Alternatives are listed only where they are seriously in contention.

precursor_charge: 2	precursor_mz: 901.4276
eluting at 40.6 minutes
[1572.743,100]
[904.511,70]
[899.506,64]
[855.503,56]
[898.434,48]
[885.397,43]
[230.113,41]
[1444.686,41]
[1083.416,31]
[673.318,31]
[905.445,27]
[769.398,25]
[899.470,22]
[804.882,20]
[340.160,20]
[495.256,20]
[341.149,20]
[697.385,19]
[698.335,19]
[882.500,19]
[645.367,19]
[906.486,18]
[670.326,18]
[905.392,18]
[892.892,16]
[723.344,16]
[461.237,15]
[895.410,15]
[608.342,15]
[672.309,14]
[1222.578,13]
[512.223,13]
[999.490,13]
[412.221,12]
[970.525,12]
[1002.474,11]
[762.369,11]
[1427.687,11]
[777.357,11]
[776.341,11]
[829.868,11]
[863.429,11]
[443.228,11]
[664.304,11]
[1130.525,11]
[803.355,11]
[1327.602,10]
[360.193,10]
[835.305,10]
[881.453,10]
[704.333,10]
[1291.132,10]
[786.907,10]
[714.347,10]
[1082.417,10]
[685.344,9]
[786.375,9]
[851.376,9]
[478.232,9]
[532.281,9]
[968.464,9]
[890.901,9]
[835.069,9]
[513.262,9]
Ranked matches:
1. HGQAYLVETMNTVQPN	near certain, 99%
PTMs: none | Formula: C77H120N22O26S | Theoretical neutral mass: 1800.8465 Da | Precursor error: -3.2 ppm | Explained intensity: 31% | Bonds covered: 8 of 15 | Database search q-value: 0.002 | Residues the ladder does not order: H1-L6, N11-T12, P15-N16
Peak labels: 230.113 y(2); 670.326 b(6); 769.398 b(7); 898.434 b(8); 999.490 b(9); 1130.525 b(10); 673.318 b(12)++; 1444.686 b(13); 1572.743 b(14); 340.160 y(3)-H2O; 341.149 y(3)-NH3; 1327.602 b(12)-H2O; 664.304 b(12)-H2O++

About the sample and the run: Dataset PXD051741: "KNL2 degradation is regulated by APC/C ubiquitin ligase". This one is from Arabidopsis thaliana. The sample: extract: IgG bead affinity purification, in-gel tryptic digest. The digest was prepared with trypsin. Instrument = maXis.